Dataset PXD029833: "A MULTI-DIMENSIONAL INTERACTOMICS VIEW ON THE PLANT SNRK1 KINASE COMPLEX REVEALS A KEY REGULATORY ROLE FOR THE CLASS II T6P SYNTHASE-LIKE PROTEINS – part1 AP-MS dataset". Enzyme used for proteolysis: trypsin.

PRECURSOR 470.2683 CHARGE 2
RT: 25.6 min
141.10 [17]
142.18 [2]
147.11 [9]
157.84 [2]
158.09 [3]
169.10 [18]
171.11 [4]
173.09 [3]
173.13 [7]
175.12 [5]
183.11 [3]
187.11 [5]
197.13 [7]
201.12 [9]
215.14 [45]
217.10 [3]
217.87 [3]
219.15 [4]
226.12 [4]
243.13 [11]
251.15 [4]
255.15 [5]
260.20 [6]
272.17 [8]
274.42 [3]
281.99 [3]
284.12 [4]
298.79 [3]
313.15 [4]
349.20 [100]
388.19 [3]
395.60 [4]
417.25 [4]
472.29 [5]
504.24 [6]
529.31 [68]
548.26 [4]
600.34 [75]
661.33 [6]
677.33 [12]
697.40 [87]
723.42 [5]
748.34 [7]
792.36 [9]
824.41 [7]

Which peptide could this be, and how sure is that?
EIPAGSLPR [99%]

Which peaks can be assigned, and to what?
141.10 → internal PA-CO
158.09 → y1-NH3+
169.10 → internal PA
173.13 → internal SL-CO
175.12 → y1+
183.11 → internal SL-H2O
201.12 → internal SL
215.14 → a2+
226.12 → internal PAG
243.13 → b2+
255.15 → y2-NH3+
272.17 → y2+
313.15 → internal PAGS
349.20 → y7++
472.29 → y4+
529.31 → y5+
600.34 → y6+
697.40 → y7+

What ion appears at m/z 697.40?
m/z 697.40 is labelled y7+, which refers to the last 7 residues (PAGSLPR), charge 1+.